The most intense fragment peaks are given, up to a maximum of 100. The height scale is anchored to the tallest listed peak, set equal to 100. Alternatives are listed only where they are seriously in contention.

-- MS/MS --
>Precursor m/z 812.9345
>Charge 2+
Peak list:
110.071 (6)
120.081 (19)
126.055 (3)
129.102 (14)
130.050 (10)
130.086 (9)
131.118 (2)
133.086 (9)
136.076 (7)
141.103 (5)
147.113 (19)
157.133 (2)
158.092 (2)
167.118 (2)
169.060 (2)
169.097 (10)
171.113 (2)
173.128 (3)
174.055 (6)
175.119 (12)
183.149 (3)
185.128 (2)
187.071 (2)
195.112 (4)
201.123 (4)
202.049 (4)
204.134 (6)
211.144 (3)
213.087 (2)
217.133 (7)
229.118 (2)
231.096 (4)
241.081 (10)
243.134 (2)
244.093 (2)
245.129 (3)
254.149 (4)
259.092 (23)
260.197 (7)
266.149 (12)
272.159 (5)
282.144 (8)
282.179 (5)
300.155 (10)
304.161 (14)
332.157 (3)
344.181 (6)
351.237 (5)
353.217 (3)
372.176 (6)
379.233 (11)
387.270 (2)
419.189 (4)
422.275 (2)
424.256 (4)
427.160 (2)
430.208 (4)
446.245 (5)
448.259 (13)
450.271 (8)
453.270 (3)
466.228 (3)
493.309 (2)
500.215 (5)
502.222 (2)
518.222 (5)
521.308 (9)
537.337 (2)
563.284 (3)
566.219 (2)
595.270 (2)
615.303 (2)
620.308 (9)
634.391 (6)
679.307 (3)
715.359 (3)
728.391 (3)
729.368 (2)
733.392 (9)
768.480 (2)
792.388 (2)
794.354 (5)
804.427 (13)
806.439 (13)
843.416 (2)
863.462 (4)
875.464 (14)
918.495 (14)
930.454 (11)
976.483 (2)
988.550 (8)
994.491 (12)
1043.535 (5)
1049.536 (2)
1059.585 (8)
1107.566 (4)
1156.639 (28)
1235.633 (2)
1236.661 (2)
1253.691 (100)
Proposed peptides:
  (+27.99)-TEIPPALAALGDGMIK | good
Formula: C72H121N17O23S | Calculated mass: 1623.8542 Da | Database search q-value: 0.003 | Precursor neutral mass: 1623.854 Da
Peak identities:
* 147.113 = y1
* 260.197 = y2
* 448.259 = y4
* 563.284 = y5
* 620.308 = y6
* 733.392 = y7
* 804.427 = y8
* 875.464 = y9
* 988.550 = y10
* 1059.585 = y11
* 1156.639 = y12
* 1253.691 = y13
* 130.050 = b1
* 259.092 = b2
* 372.176 = b3
* 129.102 = y1-H2O
* 130.086 = y1-NH3
* 1236.661 = y13-NH3
* 241.081 = b2-H2O
* 231.096 = a2
* 344.181 = a3
* 141.103 = internal PA-CO
* 157.133 = internal AL-CO
* 167.118 = internal PP-CO
* 169.097 = internal PA
* 171.113 = internal LG
* 183.149 = internal IP-CO
* 185.128 = internal AL
* 195.112 = internal PP
* 211.144 = internal IP
* 243.134 = internal EI
* 266.149 = internal PPA
* 282.179 = internal PAL
* 353.217 = internal PALA
* 379.233 = internal IPPA
* 424.256 = internal PALAA
* 450.271 = internal PPALA
* 521.308 = internal PPALAA
* 537.337 = internal PALAAL

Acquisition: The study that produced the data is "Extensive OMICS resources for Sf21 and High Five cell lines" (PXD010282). The study's record names Spodoptera frugiperda and Trichoplusia ni. Sample conditions: strain: Sf21; material: cells; extract: tryptic peptides, high pH reversed-phase prefractionated; method: MaxQuant Andromeda peak list, HCD FTMS. Peptides were generated by digestion with trypsin. Charge deconvolution was applied to those fragments whose charge was readable.